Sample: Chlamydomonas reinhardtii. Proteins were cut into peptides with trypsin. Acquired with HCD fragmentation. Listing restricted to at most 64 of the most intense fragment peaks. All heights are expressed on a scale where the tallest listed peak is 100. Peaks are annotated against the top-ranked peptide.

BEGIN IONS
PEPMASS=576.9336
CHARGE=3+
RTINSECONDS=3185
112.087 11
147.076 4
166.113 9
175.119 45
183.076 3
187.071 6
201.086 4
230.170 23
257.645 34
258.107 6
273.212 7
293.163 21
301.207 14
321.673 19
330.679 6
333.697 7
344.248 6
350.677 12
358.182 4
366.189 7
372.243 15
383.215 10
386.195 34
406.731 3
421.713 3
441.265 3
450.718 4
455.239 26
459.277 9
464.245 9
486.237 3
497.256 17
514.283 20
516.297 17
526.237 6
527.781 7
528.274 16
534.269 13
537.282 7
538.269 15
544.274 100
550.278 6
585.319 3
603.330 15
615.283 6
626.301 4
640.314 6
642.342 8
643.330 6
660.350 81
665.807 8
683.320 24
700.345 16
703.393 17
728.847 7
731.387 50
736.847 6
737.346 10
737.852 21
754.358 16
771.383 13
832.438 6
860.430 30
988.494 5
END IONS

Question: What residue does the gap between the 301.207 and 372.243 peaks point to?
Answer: Gap of 71.036 observed, consistent with residue mass 71.037 for alanine (A).

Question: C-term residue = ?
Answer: It is arginine (R).

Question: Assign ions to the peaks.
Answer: 544.274 = p-H3PO4³⁺ | 660.350 = b6 | 731.387 = b7 | 175.119 = y1 | 386.195 = y8-H3PO4²⁺ | 257.645 = y5-H3PO4²⁺ | 860.430 = b8 | 230.170 = cleaved tag | 514.283 = y5-H3PO4 | 703.393 = a7 | 516.297 = b4 | 700.345 = y7-H3PO4 | 372.243 = b2 | 603.330 = b5 | 301.207 = b1 | 771.383 = y8-H3PO4 | 350.677 = y7-H3PO4²⁺ | 112.087 = R-NH3 immonium | 459.277 = b3 | 166.113 = y2²⁺ | 642.342 = b6-H2O | 665.807 = y15-H3PO4²⁺ | 728.847 = b15-H3PO4²⁺ | 273.212 = a1 | 643.330 = y6-H3PO4 | 258.107 = int. GAE | 187.071 = int. GE | 832.438 = a8 | 344.248 = a2 | 988.494 = b10 | 450.718 = y9-H3PO4²⁺ | 201.086 = int. AE | 486.237 = y10-H3PO4²⁺ | 441.265 = b3-H2O | 585.319 = b5-H2O | 183.076 = int. AE-H2O

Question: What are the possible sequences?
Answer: {"(tmt)-AASGSGAEAGEGGS(ph)RR": "confident"}

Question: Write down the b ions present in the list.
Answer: b1, b2, b3, b4, b5, b6, b7, b8 and b10.